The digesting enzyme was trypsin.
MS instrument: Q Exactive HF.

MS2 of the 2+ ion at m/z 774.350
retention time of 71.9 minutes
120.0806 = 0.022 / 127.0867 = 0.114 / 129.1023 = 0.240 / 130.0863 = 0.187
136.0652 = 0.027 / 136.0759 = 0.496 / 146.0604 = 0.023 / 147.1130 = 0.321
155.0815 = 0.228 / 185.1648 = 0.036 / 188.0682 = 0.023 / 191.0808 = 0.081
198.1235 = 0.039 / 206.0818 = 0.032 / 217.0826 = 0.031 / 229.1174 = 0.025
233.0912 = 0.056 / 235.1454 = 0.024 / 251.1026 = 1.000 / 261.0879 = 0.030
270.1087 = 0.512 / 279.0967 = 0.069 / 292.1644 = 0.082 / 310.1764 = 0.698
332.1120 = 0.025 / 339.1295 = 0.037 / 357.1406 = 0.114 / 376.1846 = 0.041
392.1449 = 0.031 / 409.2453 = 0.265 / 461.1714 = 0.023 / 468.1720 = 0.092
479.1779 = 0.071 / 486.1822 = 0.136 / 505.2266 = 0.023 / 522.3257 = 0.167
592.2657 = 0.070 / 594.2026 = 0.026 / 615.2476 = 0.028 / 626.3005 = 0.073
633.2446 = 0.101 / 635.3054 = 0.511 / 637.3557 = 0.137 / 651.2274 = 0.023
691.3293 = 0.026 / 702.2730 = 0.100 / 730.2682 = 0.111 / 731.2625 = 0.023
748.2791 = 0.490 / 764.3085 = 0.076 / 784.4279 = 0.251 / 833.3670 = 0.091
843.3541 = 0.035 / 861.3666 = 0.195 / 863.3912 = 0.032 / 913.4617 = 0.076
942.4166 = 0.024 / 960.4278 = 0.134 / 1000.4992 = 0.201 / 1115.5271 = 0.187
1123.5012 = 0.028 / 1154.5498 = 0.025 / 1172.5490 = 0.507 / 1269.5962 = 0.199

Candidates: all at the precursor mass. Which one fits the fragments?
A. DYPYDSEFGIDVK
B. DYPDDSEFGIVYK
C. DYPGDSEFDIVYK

C - DYPGDSEFDIVYK.

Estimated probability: 99%
Labelled peaks: {"120.0806": "imm. F", "127.0867": "int. PG-CO", "129.1023": "y1-H2O", "130.0863": "y1-NH3", "136.0759": "imm. Y", "147.1130": "y1", "155.0815": "int. PG", "217.0826": "int. SE", "229.1174": "int. DI", "251.1026": "a2", "261.0879": "b2-H2O", "270.1087": "int. PGD", "279.0967": "b2", "292.1644": "y2-H2O", "310.1764": "y2", "332.1120": "int. DSE", "357.1406": "int. PGDS", "376.1846": "int. FDI", "392.1449": "int. EFD", "409.2453": "y3", "479.1779": "int. DSEF", "486.1822": "int. PGDSE", "505.2266": "int. EFDI", "522.3257": "y4", "626.3005": "y11-H2O^2", "635.3054": "y11^2", "637.3557": "y5", "784.4279": "y6", "913.4617": "y7", "1000.4992": "y8", "1115.5271": "y9", "1172.5490": "y10", "1269.5962": "y11"}